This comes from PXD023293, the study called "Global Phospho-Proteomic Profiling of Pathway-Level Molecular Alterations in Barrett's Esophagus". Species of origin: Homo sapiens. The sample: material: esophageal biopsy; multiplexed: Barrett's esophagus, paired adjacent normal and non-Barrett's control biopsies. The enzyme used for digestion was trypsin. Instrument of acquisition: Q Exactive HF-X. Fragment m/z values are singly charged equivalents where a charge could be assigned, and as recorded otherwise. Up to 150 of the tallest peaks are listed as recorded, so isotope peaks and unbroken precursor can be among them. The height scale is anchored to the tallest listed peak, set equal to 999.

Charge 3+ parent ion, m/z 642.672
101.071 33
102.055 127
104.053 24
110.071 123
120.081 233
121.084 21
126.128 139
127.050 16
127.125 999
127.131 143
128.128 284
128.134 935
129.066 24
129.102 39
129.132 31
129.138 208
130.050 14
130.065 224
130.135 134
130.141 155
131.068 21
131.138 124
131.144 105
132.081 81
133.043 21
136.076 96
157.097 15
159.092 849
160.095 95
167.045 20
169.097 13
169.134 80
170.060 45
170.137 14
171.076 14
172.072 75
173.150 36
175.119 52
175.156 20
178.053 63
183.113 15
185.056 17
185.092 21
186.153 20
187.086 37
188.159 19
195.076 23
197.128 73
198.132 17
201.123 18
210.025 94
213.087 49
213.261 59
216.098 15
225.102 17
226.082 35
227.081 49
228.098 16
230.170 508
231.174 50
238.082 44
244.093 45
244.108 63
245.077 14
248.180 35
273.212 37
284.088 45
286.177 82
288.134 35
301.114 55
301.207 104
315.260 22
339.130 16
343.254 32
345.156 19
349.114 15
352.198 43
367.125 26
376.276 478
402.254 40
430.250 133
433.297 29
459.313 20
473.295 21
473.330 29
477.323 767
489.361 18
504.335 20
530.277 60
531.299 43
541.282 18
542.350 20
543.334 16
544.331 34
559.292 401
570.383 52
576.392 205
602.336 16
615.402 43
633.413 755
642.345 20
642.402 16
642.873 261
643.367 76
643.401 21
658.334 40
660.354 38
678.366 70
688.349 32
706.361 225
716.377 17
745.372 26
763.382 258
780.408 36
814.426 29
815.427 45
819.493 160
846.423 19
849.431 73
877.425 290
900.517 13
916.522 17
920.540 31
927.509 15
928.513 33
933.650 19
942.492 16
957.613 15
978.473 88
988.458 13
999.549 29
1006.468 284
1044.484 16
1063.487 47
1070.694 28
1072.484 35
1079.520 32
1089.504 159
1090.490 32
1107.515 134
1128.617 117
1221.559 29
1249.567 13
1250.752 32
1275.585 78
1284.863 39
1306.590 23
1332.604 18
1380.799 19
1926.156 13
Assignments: 376.276 = y1, 477.323 = y2, 576.392 = y3, 633.413 = y4, 819.493 = y5, 920.540 = y6, 301.207 = b1, 430.250 = b2, 559.292 = b3, 706.361 = b4, 763.382 = b5, 877.425 = b6, 1006.468 = b7, 1107.515 = b8, 459.313 = y2-18, 615.402 = y4-18, 541.282 = b3-18, 688.349 = b4-18, 745.372 = b5-18, 988.458 = b7-18, 1089.504 = b8-18, 1090.490 = b8-17, 1275.585 = b9-18, 1332.604 = b10-18, 273.212 = a1, 402.254 = a2, 531.299 = a3, 678.366 = a4, 849.431 = a6, 978.473 = a7, 1079.520 = a8, 129.102 = int. GV-28, 157.097 = int. GV, 172.072 = int. GN, 183.113 = int. VT-18, 201.123 = int. VT, 216.098 = int. NE-28, 226.082 = int. NE-18, 244.093 = int. NE, 244.108 = int. WG, 288.134 = int. TW, 301.114 = int. GNE, 345.156 = int. TWG, 102.055 = imm. E, 120.081 = imm. F, 159.092 = imm. W, 230.170 = cleaved tag, 126.128 = reporter, 127.125 = reporter, 127.131 = reporter, 128.128 = reporter, 128.134 = reporter, 129.132 = reporter, 129.138 = reporter, 130.135 = reporter, 130.141 = reporter, 131.138 = reporter, 131.144 = reporter, 121.084 = imm. F 13C, 160.095 = imm. W 13C, 231.174 = cleaved tag 13C
Interpretation: (tmt)-AEEFGNETWGVTK(tmt)
Reliability: 99%
Alternatives: none
PTMs: a TMT 6/10/11-plex tag on the N-terminus and a TMT 6/10/11-plex tag on K13
Theoretical neutral mass: 1924.9936 Da
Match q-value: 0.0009
From protein: Calreticulin (CALR, P27797)
Protein's organism: Homo sapiens
Neutral mass: 1924.994 Da